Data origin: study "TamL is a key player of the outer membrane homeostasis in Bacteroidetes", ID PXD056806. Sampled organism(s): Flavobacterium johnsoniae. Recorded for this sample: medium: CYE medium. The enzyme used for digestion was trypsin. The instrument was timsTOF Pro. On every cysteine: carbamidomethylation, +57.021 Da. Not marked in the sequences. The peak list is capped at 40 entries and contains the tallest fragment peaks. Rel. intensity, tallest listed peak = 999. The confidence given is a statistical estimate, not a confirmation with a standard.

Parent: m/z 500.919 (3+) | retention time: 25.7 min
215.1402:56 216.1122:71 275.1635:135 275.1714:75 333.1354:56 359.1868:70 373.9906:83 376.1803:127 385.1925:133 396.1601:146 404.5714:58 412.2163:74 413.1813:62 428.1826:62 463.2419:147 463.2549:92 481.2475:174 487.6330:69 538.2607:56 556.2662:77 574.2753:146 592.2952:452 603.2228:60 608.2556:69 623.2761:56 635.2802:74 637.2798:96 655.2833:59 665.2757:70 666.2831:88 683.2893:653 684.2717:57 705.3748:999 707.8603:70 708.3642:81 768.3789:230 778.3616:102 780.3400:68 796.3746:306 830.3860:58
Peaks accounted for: y2 at 275.1714; internal-HSNG at 396.1601; y4 at 463.2549; y5 at 592.2952; b5-H2O at 608.2556; b6-H2O at 665.2757; b6 at 683.2893; y6 at 705.3748; a7 at 768.3789; b7-H2O at 778.3616; b7 at 796.3746
Peptide: TWHSNGIIESTQK
Conf.: probable, 90%
PTMs: none
Molecular formula: C65H101N19O22
Calculated monoisotopic mass: 1499.7369 Da
Share of listed intensity explained: 57%
From protein: MORN repeat protein (Fjoh_0610, A5FMC4)
Residues the ladder does not order: T1-G6, S10-T11, Q12-K13